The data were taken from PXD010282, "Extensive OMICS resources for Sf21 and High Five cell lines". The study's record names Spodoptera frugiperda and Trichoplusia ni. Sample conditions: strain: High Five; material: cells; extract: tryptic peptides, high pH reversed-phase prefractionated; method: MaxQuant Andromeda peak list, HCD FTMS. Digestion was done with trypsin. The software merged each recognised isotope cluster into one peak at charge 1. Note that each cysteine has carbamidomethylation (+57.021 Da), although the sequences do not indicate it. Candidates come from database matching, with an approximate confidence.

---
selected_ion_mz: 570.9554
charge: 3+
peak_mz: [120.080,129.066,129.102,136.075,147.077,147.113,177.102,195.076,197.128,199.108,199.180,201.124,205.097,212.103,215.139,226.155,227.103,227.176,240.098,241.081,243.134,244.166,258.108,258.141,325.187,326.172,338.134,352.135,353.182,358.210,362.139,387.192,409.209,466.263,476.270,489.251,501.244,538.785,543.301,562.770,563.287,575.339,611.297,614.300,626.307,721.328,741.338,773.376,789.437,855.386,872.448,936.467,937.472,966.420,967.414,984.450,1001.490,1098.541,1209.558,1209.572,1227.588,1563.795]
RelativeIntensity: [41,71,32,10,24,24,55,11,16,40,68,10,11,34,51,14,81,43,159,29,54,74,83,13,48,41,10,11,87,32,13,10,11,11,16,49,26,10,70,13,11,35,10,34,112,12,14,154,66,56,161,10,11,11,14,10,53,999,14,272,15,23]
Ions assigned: 147.11 -> y1, 244.17 -> y2, 358.21 -> y3, 489.25 -> y4, 626.31 -> y5, 773.38 -> y6, 387.19 -> y6²⁺, 872.45 -> y7, 1001.49 -> y8, 501.24 -> y8²⁺, 1098.54 -> y9, 1227.59 -> y10, 614.30 -> y10²⁺, 258.11 -> b2, 129.10 -> y1-H2O, 226.16 -> y2-H2O, 984.45 -> y8-NH3, 1209.57 -> y10-H2O, 1563.80 -> y13-H2O, 240.10 -> b2-H2O, 241.08 -> b2-NH3, 353.18 -> b3-H2O, 466.26 -> b4-H2O, 199.11 -> internal EP-CO, 199.18 -> internal IL-CO, 212.10 -> internal NP, 215.14 -> internal LE-CO, 227.10 -> internal EP, 227.18 -> internal IL, 243.13 -> internal LE, 326.17 -> internal PEV, 741.34 -> internal PEVFHM, 120.08 -> F immonium
First choice: EQILEPEVFHMNPK, 0.99
Molecular formula: C77H119N19O23S
Calculated mass: 1709.8447 Da
Error: -0.2 ppm
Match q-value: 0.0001
Neutral mass: 1709.844 Da
Order taken from the database: E1-Q2